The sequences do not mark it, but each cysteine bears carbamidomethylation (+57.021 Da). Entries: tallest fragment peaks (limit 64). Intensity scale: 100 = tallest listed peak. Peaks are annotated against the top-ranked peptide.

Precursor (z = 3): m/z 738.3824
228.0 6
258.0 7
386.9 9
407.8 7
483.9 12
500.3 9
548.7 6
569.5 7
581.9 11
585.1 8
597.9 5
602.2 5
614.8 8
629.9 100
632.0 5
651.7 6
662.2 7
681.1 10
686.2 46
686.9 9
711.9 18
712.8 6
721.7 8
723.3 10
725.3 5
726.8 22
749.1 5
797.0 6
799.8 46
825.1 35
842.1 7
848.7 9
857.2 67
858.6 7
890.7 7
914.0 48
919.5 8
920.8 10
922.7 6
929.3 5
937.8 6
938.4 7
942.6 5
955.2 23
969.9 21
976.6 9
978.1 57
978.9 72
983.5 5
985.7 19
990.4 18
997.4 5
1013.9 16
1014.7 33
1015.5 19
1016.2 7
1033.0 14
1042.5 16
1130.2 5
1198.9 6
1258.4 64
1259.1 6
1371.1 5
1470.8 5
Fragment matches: y10++ at 629.9; y16++ at 978.9; y14++ at 857.2; y10+ at 1258.4; y15++ at 914.0; y11++ at 686.2; y13++ at 799.8; b7-NH3+ at 825.1; b8+ at 955.2; y16-NH3++ or y16-H2O++ at 969.9; b16++ at 985.7; y17++ at 1013.9; b4+ at 500.3; b3+ at 386.9; y14-NH3++ or y14-H2O++ at 848.7; y5+ at 585.1; b8-NH3+ at 938.4; b7+ at 842.1; b2+ at 258.0; y8-NH3+ at 997.4
Ranked matches:
1. WAEIDNLIPFYEHLDIPK - 99%
PTMs: none
Formula: C106H153N23O29
Monoisotopic mass: 2212.1205 Da
Bonds covered: 9 of 17
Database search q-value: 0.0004
Protein match: Putative oxidoreductase (C8U37_105106, A0A2T5IN10)
Protein positions: 295-312
Order taken from the database: N6-L7, P9-H13, L14-I16, P17-K18

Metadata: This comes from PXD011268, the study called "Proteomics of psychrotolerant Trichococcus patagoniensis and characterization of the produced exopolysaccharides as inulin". Species sampled: Trichococcus patagoniensis. The sample: strain: DSM 18806T; material: cells; treatment: growth at 30 °C; extract: French press lysate, in-gel tryptic digest; fraction: gel slice c. Protease used: trypsin. Instrument used: LTQ Orbitrap. Fragmentation used: CID. The fragment scans are low resolution (about ±0.5 m/z).